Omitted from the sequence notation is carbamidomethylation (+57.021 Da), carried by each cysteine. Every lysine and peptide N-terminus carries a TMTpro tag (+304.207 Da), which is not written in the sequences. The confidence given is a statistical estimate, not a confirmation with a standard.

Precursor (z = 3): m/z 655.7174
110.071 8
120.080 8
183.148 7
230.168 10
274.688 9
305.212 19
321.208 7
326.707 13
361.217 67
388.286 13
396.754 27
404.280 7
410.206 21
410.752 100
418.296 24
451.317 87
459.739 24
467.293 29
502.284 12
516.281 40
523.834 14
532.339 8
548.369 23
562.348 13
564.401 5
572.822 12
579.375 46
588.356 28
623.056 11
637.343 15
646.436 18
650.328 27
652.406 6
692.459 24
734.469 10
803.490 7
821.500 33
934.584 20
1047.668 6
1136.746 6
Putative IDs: {"LPHS[Phospho]VLLEIQK": "confident, 99%"}
PTMs: phosphorylation on S4; Cleavages seen: 9 of 10; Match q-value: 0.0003; Residues the ladder does not order: P2-H3
Explained peaks:
  451.317 y1
  579.375 y2
  692.459 y3
  821.500 y4
  934.584 y5
  1047.668 y6
  418.296 b1
  652.406 b3
  326.707 b3^2
  410.206 b4^2
  459.739 b5^2
  516.281 b6^2
  572.822 b7^2
  637.343 b8^2
  562.348 y2-17
  803.490 y4-18
  361.217 b4-98^2
  410.752 b5-98^2
  467.293 b6-98^2
  523.834 b7-98^2
  588.356 b8-98^2
  623.056 p-98^3
  110.071 H immonium
  305.212 cleaved tag

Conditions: Sample conditions: fraction: 6. Proteolysis: trypsin. These are HCD spectra.